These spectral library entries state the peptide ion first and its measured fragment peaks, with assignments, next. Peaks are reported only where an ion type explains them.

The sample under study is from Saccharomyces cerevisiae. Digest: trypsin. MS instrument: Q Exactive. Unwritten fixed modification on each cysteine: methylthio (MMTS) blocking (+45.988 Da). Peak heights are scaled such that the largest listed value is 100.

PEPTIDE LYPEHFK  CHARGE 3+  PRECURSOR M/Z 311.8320
70.065 30 Imm-P
84.045 8 Imm-E-H2O
84.081 22 Imm-K-NH3
86.097 100 Imm-L/I
110.071 27 Imm-H
120.080 95 Imm-F
129.102 18 y1-H2O
130.086 10 y1-NH3
136.075 81 Imm-Y
147.112 18 y1
249.158 13 a2
294.179 7 y2
329.167 7 y5 2+
431.237 5 y3
560.281 6 y4
657.330 5 y5
ID confidence: 99%

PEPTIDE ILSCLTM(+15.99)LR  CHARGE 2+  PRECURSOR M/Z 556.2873
86.097 100 Imm-L/I
173.128 4 int LS-CO
175.118 9 y1
199.180 27 a2
201.124 3 int LS
227.175 10 b2
536.281 3 y4
734.362 3 y6-CH4SO
798.364 4 y6
821.395 23 y7-CH4SO
885.399 21 y7
934.485 2 y8-CH4SO
ID confidence: 98%

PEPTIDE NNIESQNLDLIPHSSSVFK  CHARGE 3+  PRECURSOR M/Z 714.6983
147.112 4 y1
200.139 7 int NI-CO
201.098 5 a2
212.066 21 b2-NH3
216.098 6 int SQ
228.133 5 int NI
229.092 56 b2
235.118 6 int PH
294.180 5 y2
325.151 7 b3-NH3
342.176 18 b3
444.733 7 y8 2+
654.338 7 y6
791.406 6 y7
870.445 5 y8-H2O
888.455 100 y8
1001.533 6 y9
1229.650 16 y11
ID confidence: 99%

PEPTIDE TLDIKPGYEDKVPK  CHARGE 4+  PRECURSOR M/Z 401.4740
129.102 100 y1-H2O
130.086 13 y1-NH3
136.075 17 Imm-Y
147.112 26 y1
187.143 85 a2
215.138 11 b2
226.153 15 y2-H2O
244.164 50 y2
330.164 7 b3
516.768 16 y9 2+
562.211 9 int PGYED
580.817 8 y10 2+
935.478 6 y8
1032.529 11 y9
ID confidence: 99%

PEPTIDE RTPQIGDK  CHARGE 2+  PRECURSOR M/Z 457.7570
70.066 100 Imm-P
84.044 6 Imm-Q-NH3
84.081 59 Imm-K-NH3
86.097 68 Imm-L/I
101.071 7 Imm-Q
112.086 12 Imm-R-NH3
129.102 71 y1-H2O
130.086 25 y1-NH3
147.112 37 y1
262.139 14 y2
319.160 23 y3
449.243 8 parent-NH3 2+
483.263 27 b4
568.356 15 a5
596.349 14 b5
653.369 13 b6
768.394 20 b7
ID confidence: 99%